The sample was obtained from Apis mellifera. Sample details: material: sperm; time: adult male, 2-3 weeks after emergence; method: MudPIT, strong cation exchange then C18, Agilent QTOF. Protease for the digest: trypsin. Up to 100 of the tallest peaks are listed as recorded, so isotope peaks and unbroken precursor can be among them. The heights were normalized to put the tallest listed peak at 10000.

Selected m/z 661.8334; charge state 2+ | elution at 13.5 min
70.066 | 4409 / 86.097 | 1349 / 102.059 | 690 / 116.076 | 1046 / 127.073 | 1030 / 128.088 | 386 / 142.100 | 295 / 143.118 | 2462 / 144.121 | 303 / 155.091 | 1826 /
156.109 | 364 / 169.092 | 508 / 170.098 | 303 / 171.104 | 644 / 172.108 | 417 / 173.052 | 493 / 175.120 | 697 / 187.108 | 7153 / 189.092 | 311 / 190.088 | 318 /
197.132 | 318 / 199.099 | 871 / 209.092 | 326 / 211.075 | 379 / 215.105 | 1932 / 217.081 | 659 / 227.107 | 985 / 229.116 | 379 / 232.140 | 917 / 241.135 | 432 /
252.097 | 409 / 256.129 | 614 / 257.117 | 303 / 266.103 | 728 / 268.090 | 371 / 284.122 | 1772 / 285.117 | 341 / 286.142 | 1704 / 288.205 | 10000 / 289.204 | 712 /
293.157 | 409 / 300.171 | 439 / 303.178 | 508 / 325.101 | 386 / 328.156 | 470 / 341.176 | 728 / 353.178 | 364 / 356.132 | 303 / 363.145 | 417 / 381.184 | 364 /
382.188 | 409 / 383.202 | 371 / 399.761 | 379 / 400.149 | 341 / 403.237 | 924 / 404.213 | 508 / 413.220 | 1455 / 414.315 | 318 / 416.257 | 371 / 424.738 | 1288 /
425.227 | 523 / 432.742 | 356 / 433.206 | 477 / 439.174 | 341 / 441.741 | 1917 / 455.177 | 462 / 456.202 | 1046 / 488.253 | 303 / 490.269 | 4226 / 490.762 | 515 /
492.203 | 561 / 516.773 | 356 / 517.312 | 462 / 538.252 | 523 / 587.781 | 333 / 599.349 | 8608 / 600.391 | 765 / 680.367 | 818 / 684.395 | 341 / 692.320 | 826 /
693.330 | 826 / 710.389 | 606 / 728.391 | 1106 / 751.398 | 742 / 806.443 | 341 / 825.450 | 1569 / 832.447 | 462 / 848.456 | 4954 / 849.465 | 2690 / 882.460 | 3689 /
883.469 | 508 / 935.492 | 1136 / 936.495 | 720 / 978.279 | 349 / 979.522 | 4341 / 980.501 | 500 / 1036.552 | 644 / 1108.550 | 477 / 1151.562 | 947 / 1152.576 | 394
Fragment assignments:
mz,ion
70.07,imm(P)
86.10,imm(L/I)
175.12,y(1)
187.11,a(2)
197.13,internal PV
209.09,internal EP-H2O
215.11,b(2)
227.11,internal EP
229.12,internal VE
284.12,internal EPG
288.21,y(2)
289.20,y(2) 13C
381.18,internal EPGP
403.24,y(3)
404.21,y(7)-H2O^2
413.22,y(7)^2
432.74,y(8)-H2O^2
441.74,y(8)^2
490.27,y(9)^2
490.76,y(9)^2 13C
538.25,internal PEPVD
599.35,y(5)
710.39,y(6)-H2O
728.39,y(6)
825.45,y(7)
882.46,y(8)
883.47,y(8) 13C
979.52,y(9)
1108.55,y(10)
Match: DVEPGPEPVDLR
Assignment confidence: 99%
Share of listed intensity explained: 56%
Cleavages seen: 9 of 11
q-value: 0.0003
Observed mass: 1321.652 Da
Residues whose order the peaks leave open: D1-V2, P8-V9